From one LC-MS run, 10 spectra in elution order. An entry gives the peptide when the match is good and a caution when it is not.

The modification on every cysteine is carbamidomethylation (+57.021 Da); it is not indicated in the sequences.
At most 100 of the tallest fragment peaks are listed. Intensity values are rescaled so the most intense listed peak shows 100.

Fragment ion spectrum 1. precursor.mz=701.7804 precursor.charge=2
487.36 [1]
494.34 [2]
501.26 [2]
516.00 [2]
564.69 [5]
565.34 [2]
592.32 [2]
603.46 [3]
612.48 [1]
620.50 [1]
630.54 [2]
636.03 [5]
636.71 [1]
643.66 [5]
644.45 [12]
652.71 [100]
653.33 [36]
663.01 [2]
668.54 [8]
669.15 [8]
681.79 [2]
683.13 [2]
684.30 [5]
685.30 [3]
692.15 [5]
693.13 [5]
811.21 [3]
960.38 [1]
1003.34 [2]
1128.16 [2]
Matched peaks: no ion series assigned
Candidate sequences: unknown
Measured neutral mass: 1401.546 Da

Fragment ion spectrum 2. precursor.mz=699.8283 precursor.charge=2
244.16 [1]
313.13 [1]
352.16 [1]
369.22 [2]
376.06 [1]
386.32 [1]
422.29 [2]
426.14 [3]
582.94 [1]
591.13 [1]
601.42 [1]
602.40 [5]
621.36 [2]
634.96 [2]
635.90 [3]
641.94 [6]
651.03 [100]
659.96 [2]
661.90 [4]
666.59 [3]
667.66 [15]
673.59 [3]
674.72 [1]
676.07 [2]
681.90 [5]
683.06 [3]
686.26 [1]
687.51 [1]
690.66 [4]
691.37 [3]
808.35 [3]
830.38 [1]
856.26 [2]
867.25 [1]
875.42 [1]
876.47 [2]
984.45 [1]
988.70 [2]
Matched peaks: [(690.66, "y8"), (808.35, "b8"), (673.59, "y8-NH3"), (426.14, "b4-H3PO4"), (651.03, "precursor-H3PO4++"), (674.72, "y8-NH3 M+1")]
Candidate sequences:
#1 SRS[Phospho]LGGAVGSASGGR: likely
#2 S[Phospho]RSLGGAVGSASGGR: unlikely
Organism: Mus musculus
Measured neutral mass: 1397.642 Da

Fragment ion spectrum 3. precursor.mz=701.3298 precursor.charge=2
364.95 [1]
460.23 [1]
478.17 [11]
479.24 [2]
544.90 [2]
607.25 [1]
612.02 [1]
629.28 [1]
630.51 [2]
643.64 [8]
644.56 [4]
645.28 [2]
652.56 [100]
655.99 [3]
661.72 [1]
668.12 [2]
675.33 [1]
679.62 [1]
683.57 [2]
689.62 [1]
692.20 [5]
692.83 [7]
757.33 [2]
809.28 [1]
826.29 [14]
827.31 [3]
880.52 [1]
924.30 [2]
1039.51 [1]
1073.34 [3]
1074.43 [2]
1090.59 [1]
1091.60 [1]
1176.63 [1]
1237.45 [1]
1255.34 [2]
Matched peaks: [(478.17, "y4"), (1073.34, "y9"), (629.28, "b6"), (757.33, "b7"), (924.30, "b8"), (1255.34, "b11"), (675.33, "y6-H3PO4"), (826.29, "b8-H3PO4"), (652.56, "precursor-H3PO4++"), (692.20, "precursor-H2O++"), (479.24, "y4 M+1"), (827.31, "b8-H3PO4 M+1"), (1074.43, "y9 M+1")]
Candidate sequences:
#1 TNLSGRQS[Phospho]PSFK: probable
Modifications: phosphorylation on S8
Elemental formula: C56H93N18O22P
Mass error: +0.1 ppm
Cleavages seen: 5 of 11
Organism: Mus musculus
Measured neutral mass: 1400.645 Da

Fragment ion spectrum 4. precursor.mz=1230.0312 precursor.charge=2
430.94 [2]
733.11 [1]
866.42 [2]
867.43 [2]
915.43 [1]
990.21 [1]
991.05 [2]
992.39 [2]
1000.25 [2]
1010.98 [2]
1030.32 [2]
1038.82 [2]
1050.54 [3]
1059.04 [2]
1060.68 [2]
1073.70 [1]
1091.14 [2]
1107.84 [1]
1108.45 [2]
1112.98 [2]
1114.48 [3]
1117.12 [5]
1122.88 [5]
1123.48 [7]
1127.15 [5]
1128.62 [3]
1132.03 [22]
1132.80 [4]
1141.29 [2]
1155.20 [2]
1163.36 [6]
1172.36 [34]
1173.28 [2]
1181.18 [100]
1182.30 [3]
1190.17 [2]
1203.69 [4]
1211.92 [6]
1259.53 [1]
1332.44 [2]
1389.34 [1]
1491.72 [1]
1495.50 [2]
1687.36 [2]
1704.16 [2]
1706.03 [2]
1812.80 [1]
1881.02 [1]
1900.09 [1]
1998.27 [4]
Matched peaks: [(1122.88, "y20++"), (1332.44, "b11"), (1495.50, "y15-H3PO4"), (1117.12, "y21-H3PO4++"), (867.43, "b8-H3PO4"), (1181.18, "precursor-H3PO4++")]
Candidate sequences:
#1 KSS[Phospho]PKEEVAS[Phospho]EPEEAASPTTPK: probable
Modifications: phosphorylation on S3 and phosphorylation on S10
Elemental formula: C97H161N25O45P2
Mass error: -3.1 ppm
Cleavages seen: 2 of 21
Organism: Mus musculus
Measured neutral mass: 2458.048 Da

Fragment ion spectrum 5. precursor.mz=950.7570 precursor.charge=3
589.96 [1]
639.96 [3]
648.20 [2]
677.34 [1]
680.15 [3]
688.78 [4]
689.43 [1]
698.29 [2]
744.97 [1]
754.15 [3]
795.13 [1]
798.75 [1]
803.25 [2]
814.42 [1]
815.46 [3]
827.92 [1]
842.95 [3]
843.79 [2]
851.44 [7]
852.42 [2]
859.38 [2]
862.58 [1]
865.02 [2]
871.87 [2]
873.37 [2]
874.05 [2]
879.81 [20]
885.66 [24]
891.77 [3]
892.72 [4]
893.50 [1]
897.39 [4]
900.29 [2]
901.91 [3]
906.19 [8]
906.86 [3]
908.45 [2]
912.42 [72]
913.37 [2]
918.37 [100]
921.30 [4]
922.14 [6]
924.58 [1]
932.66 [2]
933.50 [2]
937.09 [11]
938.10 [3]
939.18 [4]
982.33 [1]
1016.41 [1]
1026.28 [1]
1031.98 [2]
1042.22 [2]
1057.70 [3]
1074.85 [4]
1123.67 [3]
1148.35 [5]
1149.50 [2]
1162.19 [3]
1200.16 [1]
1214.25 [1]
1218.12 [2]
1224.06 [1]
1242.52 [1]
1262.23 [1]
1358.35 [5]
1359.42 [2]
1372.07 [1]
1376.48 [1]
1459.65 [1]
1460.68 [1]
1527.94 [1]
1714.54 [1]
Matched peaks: [(1148.35, "y11"), (1358.35, "y13"), (803.25, "b14-H3PO4++"), (901.91, "b16-H3PO4++"), (918.37, "precursor-H3PO4+++"), (1149.50, "y11 M+1"), (1359.42, "y13 M+1")]
Candidate sequences:
#1 LREQGTES[Phospho]RSST[Phospho]PLPTVSSSAENTR: unlikely
#2 LREQGTES[Phospho]RSS[Phospho]TPLPTVSSSAENTR: unlikely
#3 LREQGTESRS[Phospho]S[Phospho]TPLPTVSSSAENTR: unlikely
#4 LREQGTESRS[Phospho]ST[Phospho]PLPTVSSSAENTR: unlikely
Measured neutral mass: 2849.249 Da

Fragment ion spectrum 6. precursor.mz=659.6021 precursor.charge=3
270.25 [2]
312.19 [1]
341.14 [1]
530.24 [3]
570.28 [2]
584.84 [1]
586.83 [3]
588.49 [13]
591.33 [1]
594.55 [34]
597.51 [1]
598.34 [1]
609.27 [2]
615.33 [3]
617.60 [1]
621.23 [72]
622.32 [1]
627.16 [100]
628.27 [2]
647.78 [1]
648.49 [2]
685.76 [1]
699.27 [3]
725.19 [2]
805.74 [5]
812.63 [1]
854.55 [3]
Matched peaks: [(570.28, "y4"), (699.27, "y5"), (530.24, "y8++"), (586.83, "y9++"), (854.55, "y13++"), (270.25, "b2"), (621.23, "b5-NH3 or y10-H3PO4++"), (627.16, "precursor-H3PO4+++")]
Candidate sequences:
#1 RLS[Phospho]NSS[Phospho]LCSIEEEHR: possible
#2 RLS[Phospho]NS[Phospho]SLCSIEEEHR: unlikely
#3 RLSNS[Phospho]S[Phospho]LCSIEEEHR: unlikely
#4 RLS[Phospho]NSSLCS[Phospho]IEEEHR: unlikely
Organism: Mus musculus
Measured neutral mass: 1975.784 Da

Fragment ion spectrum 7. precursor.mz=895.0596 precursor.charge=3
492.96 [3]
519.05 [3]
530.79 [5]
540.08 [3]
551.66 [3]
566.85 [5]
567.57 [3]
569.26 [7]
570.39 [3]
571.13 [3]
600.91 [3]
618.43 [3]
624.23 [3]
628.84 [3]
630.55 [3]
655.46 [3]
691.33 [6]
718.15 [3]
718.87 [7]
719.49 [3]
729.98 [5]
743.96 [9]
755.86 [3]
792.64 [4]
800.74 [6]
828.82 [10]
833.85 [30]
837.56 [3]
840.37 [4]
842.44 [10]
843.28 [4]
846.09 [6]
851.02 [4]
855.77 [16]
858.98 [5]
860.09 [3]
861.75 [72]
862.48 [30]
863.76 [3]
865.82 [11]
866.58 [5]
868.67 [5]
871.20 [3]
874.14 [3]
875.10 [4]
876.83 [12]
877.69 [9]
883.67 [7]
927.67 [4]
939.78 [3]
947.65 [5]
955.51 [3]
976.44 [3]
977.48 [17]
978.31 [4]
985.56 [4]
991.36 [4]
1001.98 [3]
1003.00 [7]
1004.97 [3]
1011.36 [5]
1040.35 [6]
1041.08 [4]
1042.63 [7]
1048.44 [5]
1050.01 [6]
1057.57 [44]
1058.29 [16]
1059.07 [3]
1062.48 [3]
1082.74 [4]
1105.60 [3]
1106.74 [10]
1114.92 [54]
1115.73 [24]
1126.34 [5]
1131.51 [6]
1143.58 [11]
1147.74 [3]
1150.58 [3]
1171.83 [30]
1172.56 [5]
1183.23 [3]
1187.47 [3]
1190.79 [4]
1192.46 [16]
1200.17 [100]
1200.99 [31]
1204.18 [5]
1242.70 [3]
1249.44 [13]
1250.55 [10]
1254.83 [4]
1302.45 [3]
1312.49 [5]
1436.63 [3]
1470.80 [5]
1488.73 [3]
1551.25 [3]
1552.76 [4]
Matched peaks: no ion series assigned
Candidate sequences: no peptide assigned
Measured neutral mass: 2682.157 Da

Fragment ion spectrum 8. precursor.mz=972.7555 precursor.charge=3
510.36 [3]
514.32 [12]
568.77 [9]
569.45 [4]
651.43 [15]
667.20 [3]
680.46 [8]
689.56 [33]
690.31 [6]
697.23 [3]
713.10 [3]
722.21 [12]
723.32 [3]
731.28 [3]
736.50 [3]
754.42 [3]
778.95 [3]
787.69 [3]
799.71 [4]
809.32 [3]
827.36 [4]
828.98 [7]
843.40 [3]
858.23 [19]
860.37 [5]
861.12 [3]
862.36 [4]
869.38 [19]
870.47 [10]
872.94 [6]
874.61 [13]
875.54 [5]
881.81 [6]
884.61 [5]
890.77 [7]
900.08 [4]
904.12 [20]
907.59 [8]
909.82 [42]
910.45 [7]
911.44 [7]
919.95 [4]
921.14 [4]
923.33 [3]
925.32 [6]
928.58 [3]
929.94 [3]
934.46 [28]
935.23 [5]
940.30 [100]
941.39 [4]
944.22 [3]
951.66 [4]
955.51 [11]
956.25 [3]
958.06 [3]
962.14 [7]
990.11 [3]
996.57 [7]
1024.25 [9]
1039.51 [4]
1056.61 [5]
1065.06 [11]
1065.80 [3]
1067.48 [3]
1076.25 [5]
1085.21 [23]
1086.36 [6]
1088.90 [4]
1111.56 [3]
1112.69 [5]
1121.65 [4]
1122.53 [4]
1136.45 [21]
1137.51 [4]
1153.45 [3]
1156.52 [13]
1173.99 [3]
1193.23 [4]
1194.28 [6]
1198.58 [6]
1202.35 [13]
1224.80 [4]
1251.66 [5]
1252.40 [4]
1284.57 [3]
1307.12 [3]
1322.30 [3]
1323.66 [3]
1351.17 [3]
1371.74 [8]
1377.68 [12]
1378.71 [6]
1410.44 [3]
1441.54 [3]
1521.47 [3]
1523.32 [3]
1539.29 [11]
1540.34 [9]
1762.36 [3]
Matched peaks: [(514.32, "y4"), (651.43, "y5"), (722.21, "y6"), (869.38, "y7"), (1039.51, "y9"), (1136.45, "y10"), (568.77, "y10++"), (1377.68, "y13"), (689.56, "y13++"), (996.57, "y19++"), (1065.06, "y20++"), (1121.65, "y21++"), (1251.66, "y23++"), (925.32, "b7"), (1410.44, "b12"), (1539.29, "b13"), (1024.25, "b19++"), (1202.35, "b22++"), (1307.12, "b24++"), (1371.74, "b25++"), (690.31, "b6-H3PO4"), (827.36, "b7-H3PO4"), (1441.54, "b13-H3PO4"), (940.30, "precursor-H3PO4+++"), (723.32, "y6 M+1"), (870.47, "y7 M+1"), (1137.51, "y10 M+1"), (1378.71, "y13 M+1"), (1540.34, "b13 M+1")]
Candidate sequences:
#1 SCS[Phospho]MELHGEGNQEPGSPAVFAHPLER: likely
#2 S[Phospho]CSMELHGEGNQEPGSPAVFAHPLER: unlikely
Organism: Mus musculus
Measured neutral mass: 2915.245 Da

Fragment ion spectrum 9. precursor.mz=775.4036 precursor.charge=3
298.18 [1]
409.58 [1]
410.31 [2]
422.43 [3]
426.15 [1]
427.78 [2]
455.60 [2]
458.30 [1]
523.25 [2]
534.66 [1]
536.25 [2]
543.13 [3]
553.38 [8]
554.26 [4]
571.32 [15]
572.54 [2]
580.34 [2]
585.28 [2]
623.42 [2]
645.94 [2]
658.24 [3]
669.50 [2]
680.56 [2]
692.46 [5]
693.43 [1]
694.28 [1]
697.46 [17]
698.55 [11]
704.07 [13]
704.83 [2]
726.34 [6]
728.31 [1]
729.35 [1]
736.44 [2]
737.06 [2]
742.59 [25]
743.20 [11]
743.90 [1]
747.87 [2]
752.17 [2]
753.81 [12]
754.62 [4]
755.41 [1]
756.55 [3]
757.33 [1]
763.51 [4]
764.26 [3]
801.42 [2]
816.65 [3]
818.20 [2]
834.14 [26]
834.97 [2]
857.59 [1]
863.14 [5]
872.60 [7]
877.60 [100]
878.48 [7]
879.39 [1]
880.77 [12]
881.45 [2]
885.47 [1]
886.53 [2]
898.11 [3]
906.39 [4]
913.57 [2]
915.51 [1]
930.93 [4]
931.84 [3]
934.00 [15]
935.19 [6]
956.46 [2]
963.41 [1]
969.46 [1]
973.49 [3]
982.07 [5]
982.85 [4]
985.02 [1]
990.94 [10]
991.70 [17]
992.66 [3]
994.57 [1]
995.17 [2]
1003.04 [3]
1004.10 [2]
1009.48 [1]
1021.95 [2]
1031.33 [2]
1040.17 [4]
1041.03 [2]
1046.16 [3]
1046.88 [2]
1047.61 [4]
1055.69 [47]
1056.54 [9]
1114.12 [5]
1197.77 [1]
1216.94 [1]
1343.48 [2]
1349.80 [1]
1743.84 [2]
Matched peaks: [(756.55, "y6"), (697.46, "y12++"), (753.81, "y13++"), (834.14, "y14++"), (877.60, "y15++"), (934.00, "y16++"), (990.94, "y17++"), (1055.69, "y18++"), (704.07, "y18+++"), (571.32, "b5"), (658.24, "b6"), (818.20, "b7"), (982.07, "y17-H2O++"), (553.38, "b5-H2O"), (801.42, "b7-NH3")]
Candidate sequences:
#1 TIENLSCLPVLNTLQMAHNR: probable
Modifications: only the fixed ones
Elemental formula: C98H166N30O31S2
Mass error: +4.9 ppm
Cleavages seen: 8 of 19
Organism: Mus musculus
Measured neutral mass: 2323.189 Da

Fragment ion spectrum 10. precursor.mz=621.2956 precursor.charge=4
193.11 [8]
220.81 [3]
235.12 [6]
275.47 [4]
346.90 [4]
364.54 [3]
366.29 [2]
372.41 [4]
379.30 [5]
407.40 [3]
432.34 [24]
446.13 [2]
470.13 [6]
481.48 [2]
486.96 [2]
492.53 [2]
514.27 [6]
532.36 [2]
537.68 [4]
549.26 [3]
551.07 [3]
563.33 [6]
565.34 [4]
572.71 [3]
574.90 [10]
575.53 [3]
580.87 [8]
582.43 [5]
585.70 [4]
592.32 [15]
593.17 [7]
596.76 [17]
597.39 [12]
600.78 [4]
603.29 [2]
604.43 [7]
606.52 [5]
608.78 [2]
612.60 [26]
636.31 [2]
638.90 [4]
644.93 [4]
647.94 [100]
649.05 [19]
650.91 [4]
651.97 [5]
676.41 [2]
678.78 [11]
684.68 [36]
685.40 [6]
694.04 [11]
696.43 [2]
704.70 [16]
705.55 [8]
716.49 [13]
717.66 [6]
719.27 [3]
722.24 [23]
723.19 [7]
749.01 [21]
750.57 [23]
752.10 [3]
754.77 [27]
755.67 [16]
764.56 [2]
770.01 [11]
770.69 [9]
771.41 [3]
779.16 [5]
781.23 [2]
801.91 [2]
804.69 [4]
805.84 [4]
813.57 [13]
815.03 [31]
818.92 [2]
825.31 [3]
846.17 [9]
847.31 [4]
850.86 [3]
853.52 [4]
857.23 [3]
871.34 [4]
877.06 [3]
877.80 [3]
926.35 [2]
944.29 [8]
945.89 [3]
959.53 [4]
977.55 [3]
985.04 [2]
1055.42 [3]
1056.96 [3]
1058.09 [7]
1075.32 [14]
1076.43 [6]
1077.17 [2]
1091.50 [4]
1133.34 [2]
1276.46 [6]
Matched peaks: [(959.53, "y9"), (647.94, "y12++"), (432.34, "y12+++"), (704.70, "y13++"), (770.01, "y14++"), (813.57, "y15++"), (580.87, "y16+++"), (754.77, "y20+++"), (857.23, "b7"), (944.29, "b8"), (694.04, "b12++"), (1055.42, "b20-H3PO4++"), (193.11, "a2"), (684.68, "b12-H2O++ or y19-H3PO4+++"), (1075.32, "b9 or y19++"), (596.76, "precursor-H3PO4++++")]
Candidate sequences:
#1 GYLT[Phospho]DLNSMIPTHGGDINDIKK: probable
#2 GY[Phospho]LTDLNSMIPTHGGDINDIKK: unlikely
Modifications: phosphorylation on T4
Elemental formula: C104H169N28O38PS
Mass error: -3.1 ppm
Cleavages seen: 8 of 21
Organism: Mus musculus
Measured neutral mass: 2481.153 Da

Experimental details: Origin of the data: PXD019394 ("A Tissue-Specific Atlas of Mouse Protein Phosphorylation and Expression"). The sample comes from Mus musculus. Conditions of this sample: run type: fraction series; material: testis; extract: phosphopeptides, SCX-IMAC enrichment; fraction: 10. Cleavage enzyme: trypsin. How were the spectra acquired? On LTQ Orbitrap, using CID. Expect fragment mass errors of up to 0.5 m/z.